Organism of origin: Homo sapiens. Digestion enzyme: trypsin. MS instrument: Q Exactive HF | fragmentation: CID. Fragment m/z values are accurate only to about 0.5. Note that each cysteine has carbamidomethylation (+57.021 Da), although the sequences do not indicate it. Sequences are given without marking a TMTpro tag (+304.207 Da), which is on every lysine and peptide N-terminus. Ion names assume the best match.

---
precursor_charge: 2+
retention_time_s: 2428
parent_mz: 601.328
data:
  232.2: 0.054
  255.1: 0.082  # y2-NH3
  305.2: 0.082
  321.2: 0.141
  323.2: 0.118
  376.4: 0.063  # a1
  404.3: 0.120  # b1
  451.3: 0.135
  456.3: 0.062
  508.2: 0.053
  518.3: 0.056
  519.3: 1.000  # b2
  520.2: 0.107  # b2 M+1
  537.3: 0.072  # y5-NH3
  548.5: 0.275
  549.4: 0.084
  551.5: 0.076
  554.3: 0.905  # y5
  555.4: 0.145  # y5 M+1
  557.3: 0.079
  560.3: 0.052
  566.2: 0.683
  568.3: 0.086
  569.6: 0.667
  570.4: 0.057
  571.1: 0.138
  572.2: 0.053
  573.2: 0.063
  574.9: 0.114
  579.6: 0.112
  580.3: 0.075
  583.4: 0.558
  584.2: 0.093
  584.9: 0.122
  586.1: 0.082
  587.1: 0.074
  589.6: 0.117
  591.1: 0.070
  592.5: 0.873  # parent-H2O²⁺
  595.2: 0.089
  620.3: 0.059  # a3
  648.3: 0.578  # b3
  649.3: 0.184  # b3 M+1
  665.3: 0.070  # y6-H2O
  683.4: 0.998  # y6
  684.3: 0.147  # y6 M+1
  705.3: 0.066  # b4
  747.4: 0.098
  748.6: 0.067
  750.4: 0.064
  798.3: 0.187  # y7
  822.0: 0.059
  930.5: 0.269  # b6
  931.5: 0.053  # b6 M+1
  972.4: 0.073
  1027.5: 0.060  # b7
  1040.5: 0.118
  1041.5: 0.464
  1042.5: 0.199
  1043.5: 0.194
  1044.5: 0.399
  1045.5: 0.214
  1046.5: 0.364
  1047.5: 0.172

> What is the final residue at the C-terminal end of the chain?
R = arginine.

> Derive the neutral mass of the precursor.
1200.641 Da, i.e. (m/z − 1.00728) × 2.

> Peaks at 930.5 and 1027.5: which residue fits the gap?
gap=97.0; residue=proline (P); residue mass=97.1

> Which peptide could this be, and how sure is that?
VDEGPQPR
Confidence in the match: near certain
Also possible: -

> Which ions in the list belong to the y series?
y5, y6 and y7.

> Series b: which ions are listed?
b1, b2, b3, b4, b6 and b7.

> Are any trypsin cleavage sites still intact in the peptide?
Zero.